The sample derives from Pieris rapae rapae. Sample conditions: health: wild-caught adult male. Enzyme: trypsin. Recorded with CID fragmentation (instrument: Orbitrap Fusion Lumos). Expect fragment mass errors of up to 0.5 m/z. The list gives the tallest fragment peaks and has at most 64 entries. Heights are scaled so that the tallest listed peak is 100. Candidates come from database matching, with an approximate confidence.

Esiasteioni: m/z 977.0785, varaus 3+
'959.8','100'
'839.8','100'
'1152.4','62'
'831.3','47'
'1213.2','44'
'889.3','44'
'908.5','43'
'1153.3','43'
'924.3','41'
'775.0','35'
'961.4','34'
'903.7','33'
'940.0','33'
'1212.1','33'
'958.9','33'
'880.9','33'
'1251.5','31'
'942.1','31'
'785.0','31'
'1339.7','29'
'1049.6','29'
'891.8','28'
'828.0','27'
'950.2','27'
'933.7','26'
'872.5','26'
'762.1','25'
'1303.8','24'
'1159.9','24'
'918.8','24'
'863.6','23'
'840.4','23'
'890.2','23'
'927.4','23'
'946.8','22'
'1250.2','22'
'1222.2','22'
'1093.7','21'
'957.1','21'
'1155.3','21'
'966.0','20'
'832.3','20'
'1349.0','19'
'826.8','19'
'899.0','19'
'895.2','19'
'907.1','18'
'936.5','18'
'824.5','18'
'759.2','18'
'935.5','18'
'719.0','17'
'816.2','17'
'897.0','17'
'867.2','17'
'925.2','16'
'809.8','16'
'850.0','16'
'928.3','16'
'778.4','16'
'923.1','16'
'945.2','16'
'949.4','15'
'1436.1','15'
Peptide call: IDC(cam)NGC(cam)LC(cam)QESNNLVC(cam)EENLC(cam)LSK - 60%
Observed mass: 2928.214 Da
Labelled peaks: 863.6: y7, 1152.4: y9, 1251.5: y10, 839.8: b14(2+), 889.3: b15(2+), 1212.1: b20(2+), 1153.3: y9 M+1